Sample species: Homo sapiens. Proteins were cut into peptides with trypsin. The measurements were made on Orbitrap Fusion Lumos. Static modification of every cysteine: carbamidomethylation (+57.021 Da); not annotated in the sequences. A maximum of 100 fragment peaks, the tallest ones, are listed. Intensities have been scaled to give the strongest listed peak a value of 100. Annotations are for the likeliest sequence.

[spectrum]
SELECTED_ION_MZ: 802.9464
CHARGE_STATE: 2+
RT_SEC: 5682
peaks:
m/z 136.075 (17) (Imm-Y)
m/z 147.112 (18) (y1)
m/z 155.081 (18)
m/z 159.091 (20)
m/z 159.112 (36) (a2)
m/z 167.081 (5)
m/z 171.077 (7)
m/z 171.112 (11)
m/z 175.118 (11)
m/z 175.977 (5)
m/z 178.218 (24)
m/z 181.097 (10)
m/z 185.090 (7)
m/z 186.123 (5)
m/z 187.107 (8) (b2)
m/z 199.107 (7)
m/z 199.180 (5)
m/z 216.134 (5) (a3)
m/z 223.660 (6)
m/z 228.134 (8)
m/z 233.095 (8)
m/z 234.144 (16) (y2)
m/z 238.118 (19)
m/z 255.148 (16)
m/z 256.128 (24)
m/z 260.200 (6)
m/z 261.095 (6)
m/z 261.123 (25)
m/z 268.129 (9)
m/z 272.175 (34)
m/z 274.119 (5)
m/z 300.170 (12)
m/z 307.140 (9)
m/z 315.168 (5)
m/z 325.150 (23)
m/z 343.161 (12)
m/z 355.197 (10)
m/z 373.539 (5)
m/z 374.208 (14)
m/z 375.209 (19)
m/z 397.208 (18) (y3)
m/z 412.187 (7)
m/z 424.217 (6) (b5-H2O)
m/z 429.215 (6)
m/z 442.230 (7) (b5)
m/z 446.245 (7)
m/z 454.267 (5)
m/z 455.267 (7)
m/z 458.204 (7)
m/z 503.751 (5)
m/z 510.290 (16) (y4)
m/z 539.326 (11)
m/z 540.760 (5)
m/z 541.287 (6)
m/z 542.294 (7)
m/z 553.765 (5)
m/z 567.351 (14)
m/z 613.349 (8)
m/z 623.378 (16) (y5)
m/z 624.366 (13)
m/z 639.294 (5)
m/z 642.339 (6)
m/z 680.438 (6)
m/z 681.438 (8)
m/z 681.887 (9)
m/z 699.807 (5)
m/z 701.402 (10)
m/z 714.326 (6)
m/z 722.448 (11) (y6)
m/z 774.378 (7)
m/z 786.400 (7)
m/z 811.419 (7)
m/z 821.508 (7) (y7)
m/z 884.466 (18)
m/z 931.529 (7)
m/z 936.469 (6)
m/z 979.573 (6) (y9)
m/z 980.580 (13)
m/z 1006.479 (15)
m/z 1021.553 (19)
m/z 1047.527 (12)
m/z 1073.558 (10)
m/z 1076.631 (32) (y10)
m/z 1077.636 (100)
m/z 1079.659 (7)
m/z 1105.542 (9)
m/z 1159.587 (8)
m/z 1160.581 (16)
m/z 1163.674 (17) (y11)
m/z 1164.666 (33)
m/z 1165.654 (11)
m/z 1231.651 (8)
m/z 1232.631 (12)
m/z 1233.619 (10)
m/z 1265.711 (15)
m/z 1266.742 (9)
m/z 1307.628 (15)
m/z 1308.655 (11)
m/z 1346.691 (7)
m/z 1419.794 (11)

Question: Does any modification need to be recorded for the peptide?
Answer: Negative.

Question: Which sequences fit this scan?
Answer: SVGPTSPSAVVLLYSK - 0.99

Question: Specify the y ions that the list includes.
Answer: y1, y2, y3, y4, y5, y6, y7, y9, y10 and y11.

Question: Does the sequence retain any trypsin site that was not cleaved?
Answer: None were missed.

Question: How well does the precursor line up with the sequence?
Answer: A theoretical m/z of 802.9483 puts the error at -2.4 ppm.

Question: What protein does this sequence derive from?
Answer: Dihydroxyacetone phosphate acyltransferase (GNPAT, O15228), residues 12 to 27.